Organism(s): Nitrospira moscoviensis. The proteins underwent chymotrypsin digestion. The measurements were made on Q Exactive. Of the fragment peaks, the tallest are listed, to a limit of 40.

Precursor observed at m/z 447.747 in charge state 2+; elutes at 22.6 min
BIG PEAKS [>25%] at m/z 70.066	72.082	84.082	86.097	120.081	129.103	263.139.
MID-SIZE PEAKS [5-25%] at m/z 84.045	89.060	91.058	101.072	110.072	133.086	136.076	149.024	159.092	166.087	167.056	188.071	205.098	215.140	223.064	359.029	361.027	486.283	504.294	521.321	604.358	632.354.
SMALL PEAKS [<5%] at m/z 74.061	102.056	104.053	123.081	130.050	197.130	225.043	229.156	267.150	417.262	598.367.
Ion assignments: 166.087 = y1, 263.139 = y2, 417.262 = b3, 504.294 = b4, 632.354 = b5, 486.283 = b4-H2O, 604.358 = a5, 70.066 = imm(P), 84.045 = imm(Q-NH3), 86.097 = imm(L/I), 101.072 = imm(Q), 120.081 = imm(F)
Suggested sequence: RFLSQPF (strong, 95%)
Elemental formula: C43H63N11O10
Intensity explained: 56%
Bonds covered: 4 of 6
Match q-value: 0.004
Protein: ATP synthase subunit beta (atpD, A0A0K2G7Z8)
Protein's organism: Nitrospira moscoviensis
Precursor neutral mass: 893.479 Da
Cleavage: one end was not made by the enzyme
Order not shown by the fragments: R1-L3